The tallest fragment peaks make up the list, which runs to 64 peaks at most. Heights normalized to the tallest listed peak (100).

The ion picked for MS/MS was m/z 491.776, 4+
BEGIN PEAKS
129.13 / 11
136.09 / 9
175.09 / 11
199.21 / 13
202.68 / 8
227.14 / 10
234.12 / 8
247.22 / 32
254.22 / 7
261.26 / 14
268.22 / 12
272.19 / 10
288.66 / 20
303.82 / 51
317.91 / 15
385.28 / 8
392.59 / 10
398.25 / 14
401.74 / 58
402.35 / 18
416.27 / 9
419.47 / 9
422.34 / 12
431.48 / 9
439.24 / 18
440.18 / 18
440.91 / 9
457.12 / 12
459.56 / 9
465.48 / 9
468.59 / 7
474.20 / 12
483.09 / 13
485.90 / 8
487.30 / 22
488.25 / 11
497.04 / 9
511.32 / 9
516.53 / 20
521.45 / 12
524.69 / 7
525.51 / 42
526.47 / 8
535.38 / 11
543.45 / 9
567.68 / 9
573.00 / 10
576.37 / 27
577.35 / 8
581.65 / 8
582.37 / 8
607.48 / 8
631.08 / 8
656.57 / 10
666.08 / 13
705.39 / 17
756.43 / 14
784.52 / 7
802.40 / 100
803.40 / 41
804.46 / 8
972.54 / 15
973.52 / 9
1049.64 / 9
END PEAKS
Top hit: RKHVLSGTLGIPEHTYR
Estimated confidence: almost certain
Next best: none
Elemental formula: C87H142N28O24
Monoisotopic mass: 1963.0752 Da
Bond coverage: 11 of 16
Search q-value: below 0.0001
Protein match: Thy-1 membrane glycoprotein (Thy1, P01831)
Stretches of unproven order: R1-H3, S6-T8, T15-Y16
Assigned peaks:
175.09,y1
439.24,y3
576.37,y4
705.39,y5
802.40,y6
401.74,y6++
972.54,y8
543.45,y9++
666.08,y12++
422.34,b3
521.45,b4
261.26,b4++
317.91,b5++
497.04,b9++
1049.64,b10
525.51,b10++
784.52,y6-H2O
268.22,b2-NH3
431.48,b8-H2O++
516.53,b10-H2O++
573.00,b11-H2O++
129.13,a1
136.09,Imm-Y
577.35,y4 isotope
803.40,y6 isotope
973.52,y8 isotope

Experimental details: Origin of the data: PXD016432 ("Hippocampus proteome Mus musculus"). The sample was sourced from Mus musculus. The proteins underwent trypsin digestion. Data were collected with HCD fragmentation on Orbitrap Fusion ETD. Fragment m/z values are accurate only to about 0.5.